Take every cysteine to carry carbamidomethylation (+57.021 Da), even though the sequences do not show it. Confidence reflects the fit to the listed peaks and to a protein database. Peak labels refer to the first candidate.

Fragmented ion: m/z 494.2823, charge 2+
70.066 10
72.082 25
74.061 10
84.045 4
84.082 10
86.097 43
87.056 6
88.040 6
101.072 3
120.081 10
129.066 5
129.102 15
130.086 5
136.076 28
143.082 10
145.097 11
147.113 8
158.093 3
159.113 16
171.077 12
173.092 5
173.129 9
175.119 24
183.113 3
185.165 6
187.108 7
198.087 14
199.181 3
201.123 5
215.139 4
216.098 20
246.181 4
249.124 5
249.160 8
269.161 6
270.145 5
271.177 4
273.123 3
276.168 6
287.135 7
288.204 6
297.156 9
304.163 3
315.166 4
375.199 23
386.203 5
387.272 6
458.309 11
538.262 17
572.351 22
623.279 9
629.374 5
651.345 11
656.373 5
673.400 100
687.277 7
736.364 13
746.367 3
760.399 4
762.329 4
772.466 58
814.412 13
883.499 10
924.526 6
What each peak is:
175.12,y1 +R
288.20,y2 +L
387.27,y3 +V
458.31,y4 +A
572.35,y5 +N
673.40,y6 +T
772.47,y7 +V
216.10,b2 +NT
315.17,b3 +V
158.09,y1-NH3
271.18,y2-NH3
656.37,y6-NH3
198.09,b2-H2O
297.16,b3-H2O
87.06,a1
173.13,int TV-CO
183.11,int TV-H2O
201.12,int TV
287.14,int TNA
386.20,int VTNA
72.08,V immonium
74.06,T immonium
86.10,L/I immonium
Call: NTVTNAVLR (very high)
PTMs: none
Molecular formula: C41H74N14O14
Calculated monoisotopic mass: 986.5509 Da
Explained intensity: 54%
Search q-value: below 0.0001
Protein match: Arginine deiminase (arcA, A0AAE6IX00)
Apparently also in the isolation window: TAYIYAER, charge 2, m/z 493.75; its peaks: b2 173.09, y2 304.16, y3 375.20, y4 538.26, y5 651.35, y6 814.41

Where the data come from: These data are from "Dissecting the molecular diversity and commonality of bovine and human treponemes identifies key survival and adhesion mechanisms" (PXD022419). Conditions of this sample: organism: Treponema phagedenis; material: cell pellet. The protein sample was treated with trypsin for digestion. Measurements were performed with Q Exactive as the instrument.